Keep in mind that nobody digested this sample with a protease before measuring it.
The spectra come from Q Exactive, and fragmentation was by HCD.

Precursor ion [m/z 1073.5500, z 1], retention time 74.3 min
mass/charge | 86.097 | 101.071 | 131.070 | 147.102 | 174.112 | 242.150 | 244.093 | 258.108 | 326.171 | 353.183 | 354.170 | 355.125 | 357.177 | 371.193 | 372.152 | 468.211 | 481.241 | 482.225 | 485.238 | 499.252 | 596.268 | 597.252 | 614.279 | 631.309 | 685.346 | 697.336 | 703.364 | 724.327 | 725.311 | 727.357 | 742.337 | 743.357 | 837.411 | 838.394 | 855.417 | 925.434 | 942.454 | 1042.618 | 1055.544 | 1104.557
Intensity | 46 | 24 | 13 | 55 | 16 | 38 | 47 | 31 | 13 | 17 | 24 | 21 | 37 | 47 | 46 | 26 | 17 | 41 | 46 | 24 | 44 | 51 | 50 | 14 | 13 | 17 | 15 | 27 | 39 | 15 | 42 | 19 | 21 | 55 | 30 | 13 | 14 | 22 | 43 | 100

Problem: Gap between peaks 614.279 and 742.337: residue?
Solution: The gap comes to 128.058. The residue that fits is glutamine (Q), residue mass 128.059.

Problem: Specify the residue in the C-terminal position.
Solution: L/I, that is, leucine or isoleucine.

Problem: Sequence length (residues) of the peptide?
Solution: The peptide is 9 residues long.

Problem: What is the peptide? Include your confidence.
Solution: QEIQDQLSL (0.99)

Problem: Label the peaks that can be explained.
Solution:
m/z 838.394: b7-NH3
m/z 597.252: b5-NH3
m/z 614.279: b5
m/z 244.093: internal QD
m/z 371.193: b3
m/z 485.238: internal IQDQ
m/z 86.097: Imm-L/I
m/z 372.152: internal QDQ
m/z 596.268: b5-H2O
m/z 1055.544: p-H2O
m/z 742.337: b6
m/z 482.225: b4-NH3
m/z 725.311: b6-NH3
m/z 242.150: internal IQ
m/z 357.177: internal IQD
m/z 258.108: b2
m/z 855.417: b7
m/z 724.327: b6-H2O
m/z 499.252: b4
m/z 101.071: a1
m/z 837.411: b7-H2O
m/z 481.241: b4-H2O
m/z 703.364: y6
m/z 942.454: b8
m/z 685.346: y6-H2O
m/z 925.434: b8-NH3